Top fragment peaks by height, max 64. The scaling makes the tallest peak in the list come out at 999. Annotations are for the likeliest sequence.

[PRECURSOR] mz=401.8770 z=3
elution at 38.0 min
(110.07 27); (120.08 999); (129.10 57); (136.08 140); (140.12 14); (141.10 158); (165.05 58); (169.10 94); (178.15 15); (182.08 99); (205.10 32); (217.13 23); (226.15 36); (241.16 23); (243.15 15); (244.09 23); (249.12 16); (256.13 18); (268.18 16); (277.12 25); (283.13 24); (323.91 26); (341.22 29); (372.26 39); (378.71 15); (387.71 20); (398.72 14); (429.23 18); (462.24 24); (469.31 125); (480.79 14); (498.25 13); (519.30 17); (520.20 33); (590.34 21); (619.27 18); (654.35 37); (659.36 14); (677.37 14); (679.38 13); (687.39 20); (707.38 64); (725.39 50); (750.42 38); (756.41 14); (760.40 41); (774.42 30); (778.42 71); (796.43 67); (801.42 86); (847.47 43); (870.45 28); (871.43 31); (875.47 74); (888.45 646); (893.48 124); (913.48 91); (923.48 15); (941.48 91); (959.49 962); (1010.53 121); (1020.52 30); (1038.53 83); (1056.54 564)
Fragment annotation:
182.08 → y1
283.13 → y2
498.25 → y4
654.35 → y5
801.42 → y6
888.45 → y7
959.49 → y8
1056.54 → y9
870.45 → y7-H2O
871.43 → y7-NH3
941.48 → y8-H2O
1038.53 → y9-H2O
217.13 → a2
141.10 → internal PA-CO
169.10 → internal PA
256.13 → internal PAS
462.24 → internal ASFR
519.30 → internal SFRK
687.39 → internal PASFRK
120.08 → F immonium
136.08 → Y immonium
Sequence: FPASFRKSTY (very high, 99%)
Modifications: none; Precursor error: +0.6 ppm; Matched intensity: 72%; Backbone bonds with an ion: 8 of 9; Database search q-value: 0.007; Source protein: Zinc finger protein 512 (ZNF512, Q96ME7); Residues: 67-76; Precursor neutral mass: 1202.609 Da; Order taken from the database: K7-S8

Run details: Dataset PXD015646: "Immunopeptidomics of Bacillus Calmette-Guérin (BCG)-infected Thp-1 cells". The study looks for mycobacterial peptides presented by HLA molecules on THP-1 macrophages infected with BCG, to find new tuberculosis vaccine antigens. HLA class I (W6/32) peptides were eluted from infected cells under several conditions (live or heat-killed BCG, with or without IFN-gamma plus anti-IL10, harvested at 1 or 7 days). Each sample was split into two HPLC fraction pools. Recorded for this sample: organism: Homo sapiens infected with Mycobacterium bovis BCG; strain: THP-1; material: macrophage-like cells (PMA-differentiated); treatment: infection with BCG-GFP; extract: HLA class I-bound peptides (W6/32 immunoprecipitation); fraction: pooled odd HPLC fractions. Take into account that no protease digestion was applied to these peptides. Analysis was carried out on Orbitrap Fusion Lumos.